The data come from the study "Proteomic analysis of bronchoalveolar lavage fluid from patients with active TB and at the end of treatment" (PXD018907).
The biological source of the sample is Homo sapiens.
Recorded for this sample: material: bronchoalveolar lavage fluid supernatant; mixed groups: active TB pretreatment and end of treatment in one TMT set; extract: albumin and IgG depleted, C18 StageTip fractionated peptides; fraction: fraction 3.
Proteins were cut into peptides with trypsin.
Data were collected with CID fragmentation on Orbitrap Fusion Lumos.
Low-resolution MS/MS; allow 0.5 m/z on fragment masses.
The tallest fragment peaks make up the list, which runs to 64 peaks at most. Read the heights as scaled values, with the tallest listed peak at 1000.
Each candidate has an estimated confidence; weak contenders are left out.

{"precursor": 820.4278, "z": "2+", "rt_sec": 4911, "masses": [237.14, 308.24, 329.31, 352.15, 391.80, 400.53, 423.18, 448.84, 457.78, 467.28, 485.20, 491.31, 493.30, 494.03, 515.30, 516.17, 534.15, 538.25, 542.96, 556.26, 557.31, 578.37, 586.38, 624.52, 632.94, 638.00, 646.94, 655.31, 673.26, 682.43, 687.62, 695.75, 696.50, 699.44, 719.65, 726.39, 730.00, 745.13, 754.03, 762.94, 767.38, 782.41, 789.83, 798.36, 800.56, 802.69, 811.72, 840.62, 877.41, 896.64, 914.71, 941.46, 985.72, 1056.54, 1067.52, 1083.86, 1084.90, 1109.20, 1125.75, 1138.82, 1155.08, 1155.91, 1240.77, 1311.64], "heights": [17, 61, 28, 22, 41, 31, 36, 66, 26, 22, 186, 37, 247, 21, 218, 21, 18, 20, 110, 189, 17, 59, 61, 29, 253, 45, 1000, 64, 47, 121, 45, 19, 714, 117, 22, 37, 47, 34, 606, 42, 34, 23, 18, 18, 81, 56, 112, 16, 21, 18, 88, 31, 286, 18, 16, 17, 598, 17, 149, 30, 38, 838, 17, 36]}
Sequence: [+229.1629]-VADALTNAVAHVDD
Confidence: secure
Next best: n/a
PTMs: a TMT 6/10/11-plex tag on the N-terminus; Monoisotopic mass: 1638.8416 Da; Error: -0.3 ppm; Explained intensity: 77%; Protein match: Hemoglobin subunit alpha (HBA1, P69905); Measured neutral mass: 1638.841 Da; Termini: one end was not made by the enzyme; Stretches of unproven order: none
Fragment matches: 329.31 is b1 | 400.53 is b2 | 467.28 is y4-18 | 485.20 is y4 | 515.30 is b3 | 516.17 is b3+i | 556.26 is y5 | 557.31 is y5+i | 586.38 is b4 | 646.94 is b11^2 | 655.31 is y6 | 682.43 is b5-17 | 696.50 is b12^2 | 699.44 is b5 | 726.39 is y7 | 754.03 is b13^2 | 782.41 is b6-18 | 800.56 is b6 | 811.72 is parent-18^2 | 914.71 is b7 | 941.46 is y9 | 985.72 is b8 | 1084.90 is b9 | 1125.75 is y11 | 1138.82 is b10-17 | 1155.91 is b10 | 1311.64 is y13